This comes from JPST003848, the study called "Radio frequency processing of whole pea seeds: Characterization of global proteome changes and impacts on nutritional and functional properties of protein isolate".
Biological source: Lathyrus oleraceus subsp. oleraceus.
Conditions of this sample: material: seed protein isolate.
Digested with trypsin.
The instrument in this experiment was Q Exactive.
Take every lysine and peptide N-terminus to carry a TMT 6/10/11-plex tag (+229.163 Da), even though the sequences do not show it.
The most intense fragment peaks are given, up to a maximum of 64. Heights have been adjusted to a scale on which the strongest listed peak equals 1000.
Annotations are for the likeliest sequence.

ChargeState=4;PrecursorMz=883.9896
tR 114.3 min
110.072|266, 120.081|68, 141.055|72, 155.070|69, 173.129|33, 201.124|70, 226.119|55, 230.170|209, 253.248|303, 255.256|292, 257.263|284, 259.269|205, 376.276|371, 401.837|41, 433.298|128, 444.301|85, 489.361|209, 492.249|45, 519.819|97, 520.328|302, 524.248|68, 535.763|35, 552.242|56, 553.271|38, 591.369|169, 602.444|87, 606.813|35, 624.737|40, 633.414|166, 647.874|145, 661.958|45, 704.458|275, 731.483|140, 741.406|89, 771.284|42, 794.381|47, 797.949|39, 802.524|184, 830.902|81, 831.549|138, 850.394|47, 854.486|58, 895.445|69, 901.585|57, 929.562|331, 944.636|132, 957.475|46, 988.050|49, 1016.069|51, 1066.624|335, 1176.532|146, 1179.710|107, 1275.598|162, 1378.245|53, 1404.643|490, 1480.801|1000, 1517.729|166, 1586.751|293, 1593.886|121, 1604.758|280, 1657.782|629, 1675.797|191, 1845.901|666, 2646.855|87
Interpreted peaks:
* 376.276 = y1
* 489.361 = y2
* 602.444 = y3
* 731.483 = y4
* 802.524 = y5
* 901.585 = y6
* 929.562 = y16++
* 524.248 = b6++
* 1176.532 = b7
* 1275.598 = b8
* 1404.643 = b9
* 1517.729 = b10
* 1604.758 = b11
* 1675.797 = b12
* 1845.901 = b14
* 1586.751 = b11-H2O
* 1657.782 = b12-H2O
* 173.129 = LS-CO internal
* 201.124 = LS internal
* 110.072 = imm. H
* 230.170 = whole tag
Possible sequences:
1. YM[Oxidation]QQHNEVELSALGMAIATVVTVAEILK - 0.99
Modified residues: oxidation on M2; Elemental formula: C151[13C]8H264N36[15N]2O47S2; Precursor error: +5.8 ppm; Intensity explained: 47%; Backbone bonds with an ion: 14 of 27; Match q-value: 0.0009; Measured neutral mass: 3531.929 Da; Stretches of unproven order: Y1-N6, L13-G14, M15-T22